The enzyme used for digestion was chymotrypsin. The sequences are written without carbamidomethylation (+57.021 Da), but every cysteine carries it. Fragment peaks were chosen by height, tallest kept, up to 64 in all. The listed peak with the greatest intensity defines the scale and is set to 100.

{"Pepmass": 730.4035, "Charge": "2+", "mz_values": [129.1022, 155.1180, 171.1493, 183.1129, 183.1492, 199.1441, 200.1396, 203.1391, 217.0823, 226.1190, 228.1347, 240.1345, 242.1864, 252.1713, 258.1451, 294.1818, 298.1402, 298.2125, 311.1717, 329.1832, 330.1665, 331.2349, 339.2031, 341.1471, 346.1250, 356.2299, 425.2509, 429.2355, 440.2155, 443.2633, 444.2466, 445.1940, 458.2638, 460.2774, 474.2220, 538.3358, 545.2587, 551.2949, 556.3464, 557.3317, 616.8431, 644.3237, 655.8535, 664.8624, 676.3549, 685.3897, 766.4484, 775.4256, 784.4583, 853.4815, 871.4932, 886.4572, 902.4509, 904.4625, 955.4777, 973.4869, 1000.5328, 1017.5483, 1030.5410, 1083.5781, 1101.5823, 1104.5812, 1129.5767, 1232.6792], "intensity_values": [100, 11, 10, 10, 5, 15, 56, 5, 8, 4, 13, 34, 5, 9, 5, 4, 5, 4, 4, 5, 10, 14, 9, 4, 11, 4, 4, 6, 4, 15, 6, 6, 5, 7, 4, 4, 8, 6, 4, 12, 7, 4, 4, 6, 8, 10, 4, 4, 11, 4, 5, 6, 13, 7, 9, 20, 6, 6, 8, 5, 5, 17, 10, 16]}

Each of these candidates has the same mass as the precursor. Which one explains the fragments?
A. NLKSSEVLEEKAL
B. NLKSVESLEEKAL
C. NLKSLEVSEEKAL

C. Matched ions (b and y): 15 for A, 14 for B and 20 for C.

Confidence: almost certain
Fragment matches: 203.1391: y2+; 331.2349: y3+; 460.2774: y4+; 676.3549: y6+; 775.4256: y7+; 904.4625: y8+; 1017.5483: y9+; 1104.5812: y10+; 1232.6792: y11+; 616.8431: y11++; 228.1347: b2+; 356.2299: b3+; 443.2633: b4+; 556.3464: b5+; 685.3897: b6+; 784.4583: b7+; 871.4932: b8+; 1000.5328: b9+; 1129.5767: b10+; 664.8624: b12++; 330.1665: y6-NH3++; 886.4572: y8-H2O+; 339.2031: b3-NH3+; 425.2509: b4-H2O+; 538.3358: b5-H2O+; 766.4484: b7-H2O+; 853.4815: b8-H2O+; 655.8535: b12-H2O++; 200.1396: a2+; 1101.5823: a10+; 217.0823: SE internal; 240.1345: EK-H2O internal; 242.1864: LK internal; 258.1451: EK internal; 311.1717: EKA-H2O internal; 329.1832: EKA internal; 346.1250: SEE internal; 429.2355: SLEV internal; 445.1940: EVSE internal; 458.2638: KSLE internal; 474.2220: SEEK internal